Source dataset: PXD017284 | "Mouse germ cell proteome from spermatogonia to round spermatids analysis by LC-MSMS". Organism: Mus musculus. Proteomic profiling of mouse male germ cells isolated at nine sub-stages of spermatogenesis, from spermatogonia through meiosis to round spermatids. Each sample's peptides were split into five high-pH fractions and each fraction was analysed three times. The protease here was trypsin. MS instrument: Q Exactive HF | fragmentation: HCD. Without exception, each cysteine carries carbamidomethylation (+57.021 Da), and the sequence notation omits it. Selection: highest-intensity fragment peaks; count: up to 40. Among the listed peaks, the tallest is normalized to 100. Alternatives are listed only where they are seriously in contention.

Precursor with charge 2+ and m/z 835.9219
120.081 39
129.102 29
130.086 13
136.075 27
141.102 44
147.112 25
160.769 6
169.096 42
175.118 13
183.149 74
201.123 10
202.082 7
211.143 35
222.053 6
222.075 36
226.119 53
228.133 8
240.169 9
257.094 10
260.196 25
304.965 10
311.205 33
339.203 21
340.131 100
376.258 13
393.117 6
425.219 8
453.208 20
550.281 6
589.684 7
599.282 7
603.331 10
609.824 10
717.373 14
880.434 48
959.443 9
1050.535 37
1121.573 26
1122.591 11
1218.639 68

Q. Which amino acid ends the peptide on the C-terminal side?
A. K = lysine.

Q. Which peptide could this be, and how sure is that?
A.
1. (-17.03)-QMPLPAGIYNLDDLK 99%

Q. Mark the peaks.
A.
340.131: b3
183.149: int PL-28
1218.639: y11
226.119: int PAG
880.434: y7
141.102: int PA-28
169.096: int PA
1050.535: y9
211.143: int PL
129.102: y1-18
136.075: immonium Y
1121.573: y10
147.112: y1
260.196: y2
339.203: int LPAG
453.208: b4
717.373: y6
130.086: y1-17
609.824: y11^2
603.331: y5
228.133: int NL
425.219: a4

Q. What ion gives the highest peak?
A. The ion at m/z 340.131 is b3, corresponding to the first 3 residues (QMP), charge 1+.

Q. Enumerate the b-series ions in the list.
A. b3 and b4.

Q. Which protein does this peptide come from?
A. General transcription and DNA repair factor IIH helicase subunit XPD (Ercc2, O08811), residues 167 to 181.